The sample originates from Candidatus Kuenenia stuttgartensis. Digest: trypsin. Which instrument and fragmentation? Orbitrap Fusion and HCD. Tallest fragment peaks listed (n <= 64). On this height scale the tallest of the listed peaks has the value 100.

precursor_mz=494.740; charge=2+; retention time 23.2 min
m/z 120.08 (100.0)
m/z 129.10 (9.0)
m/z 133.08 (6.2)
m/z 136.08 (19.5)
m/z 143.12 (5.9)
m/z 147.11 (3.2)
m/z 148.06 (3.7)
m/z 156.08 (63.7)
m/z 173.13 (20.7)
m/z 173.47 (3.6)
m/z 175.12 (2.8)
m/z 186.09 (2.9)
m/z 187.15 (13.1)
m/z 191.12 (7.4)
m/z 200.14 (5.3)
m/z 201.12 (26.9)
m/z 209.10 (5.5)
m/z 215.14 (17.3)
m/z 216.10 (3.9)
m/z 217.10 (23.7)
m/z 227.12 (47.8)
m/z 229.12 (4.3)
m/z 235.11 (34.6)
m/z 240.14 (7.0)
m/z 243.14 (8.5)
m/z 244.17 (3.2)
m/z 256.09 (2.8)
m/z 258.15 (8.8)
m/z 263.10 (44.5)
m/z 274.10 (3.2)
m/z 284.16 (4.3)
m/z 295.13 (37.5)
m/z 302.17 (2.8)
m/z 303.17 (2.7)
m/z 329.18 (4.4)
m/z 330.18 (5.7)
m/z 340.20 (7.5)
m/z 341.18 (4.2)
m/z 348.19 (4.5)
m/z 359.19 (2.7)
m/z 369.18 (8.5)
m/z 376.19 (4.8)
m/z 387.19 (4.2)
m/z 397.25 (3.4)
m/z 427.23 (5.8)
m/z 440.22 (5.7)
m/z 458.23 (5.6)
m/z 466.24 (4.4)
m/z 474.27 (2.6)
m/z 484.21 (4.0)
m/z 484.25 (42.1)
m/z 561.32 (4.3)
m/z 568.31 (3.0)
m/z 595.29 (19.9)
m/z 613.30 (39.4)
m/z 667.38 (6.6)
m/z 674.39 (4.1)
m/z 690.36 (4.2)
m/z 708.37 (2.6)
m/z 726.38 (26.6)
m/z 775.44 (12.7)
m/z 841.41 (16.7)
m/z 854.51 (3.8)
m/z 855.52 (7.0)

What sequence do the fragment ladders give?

The neutral mass is 987.465 Da for the 2+ precursor at m/z 494.740.

y-ion ladder, read starting at the C-terminus, from H2O plus a proton (19.018):
y1 156.08: +137.06 = H
y2 227.12: +71.04 = A
y3 340.20: +113.08 = L/I
y4 427.23: +87.03 = S
y5 484.25: +57.02 = G
y6 613.30: +129.05 = E
y7 726.38: +113.08 = L/I
y8 841.41: +115.03 = D
Final y -> MH+: 147.06 = F

The b-ion series, read from the N-terminus, with a start of 1.007 (one proton):
b2 263.10: +262.09 = a gap that fits D + F, or M + M (order open)
b3 376.19: +113.09 = L/I

The peptide that matches is FDIEGSIAH, with a calculated mass of 987.466 Da. The steps do not tell L from I, so the letters chosen there are not shown by the ladders.

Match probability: 99%
Peak annotations:
- 120.08: Imm-F
- 156.08: y1
- 173.13: internal-SI-CO
- 201.12: internal-SI
- 209.10: y2-H2O
- 215.14: internal-IE-CO
- 227.12: y2
- 229.12: internal-DI
- 235.11: a2
- 240.14: internal-GSI-H2O
- 243.14: internal-IE
- 256.09: internal-EGS-H2O
- 258.15: internal-GSI
- 263.10: b2
- 274.10: internal-EGS
- 329.18: internal-GSIA
- 340.20: y3
- 348.19: a3
- 376.19: b3
- 387.19: internal-IEGS
- 427.23: y4
- 466.24: y5-H2O
- 484.25: y5
- 595.29: y6-H2O
- 613.30: y6
- 708.37: y7-H2O
- 726.38: y7
- 841.41: y8